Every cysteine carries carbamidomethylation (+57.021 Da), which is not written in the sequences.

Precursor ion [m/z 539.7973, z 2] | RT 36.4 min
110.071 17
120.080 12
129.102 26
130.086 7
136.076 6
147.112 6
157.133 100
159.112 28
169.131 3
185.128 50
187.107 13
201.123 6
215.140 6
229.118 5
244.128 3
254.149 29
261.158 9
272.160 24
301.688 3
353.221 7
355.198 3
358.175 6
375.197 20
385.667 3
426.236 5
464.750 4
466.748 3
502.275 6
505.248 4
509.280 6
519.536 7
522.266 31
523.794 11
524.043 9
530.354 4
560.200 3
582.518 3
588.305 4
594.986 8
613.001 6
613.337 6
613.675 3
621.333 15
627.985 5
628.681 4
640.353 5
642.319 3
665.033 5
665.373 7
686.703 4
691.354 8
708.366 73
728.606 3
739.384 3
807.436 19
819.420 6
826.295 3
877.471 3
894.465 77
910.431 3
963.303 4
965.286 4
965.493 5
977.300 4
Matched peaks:
157.133 → a2
894.465 → y8
708.366 → y6
185.128 → b2
522.266 → y4
254.149 → b3-H2O
159.112 → int. SV-CO
129.102 → y1-H2O
272.160 → b3
375.197 → y3
807.436 → y7
621.333 → y5
187.107 → int. SV
120.080 → Imm-F
261.158 → y2
353.221 → b4-H2O
130.086 → y1-NH3
201.123 → int. LS
147.112 → y1
358.175 → y3-NH3
244.128 → y2-NH3
Match: ALSVSVFNNK
ID confidence: 0.99
PTMs: none; Chemical formula: C48H79N13O15; Monoisotopic mass: 1077.5819 Da; Error: -1.7 ppm; Bond coverage: 8 of 9; Species: Homo sapiens; Neutral mass: 1077.580 Da

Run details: Taxonomy: Homo sapiens. The fragments were produced by HCD.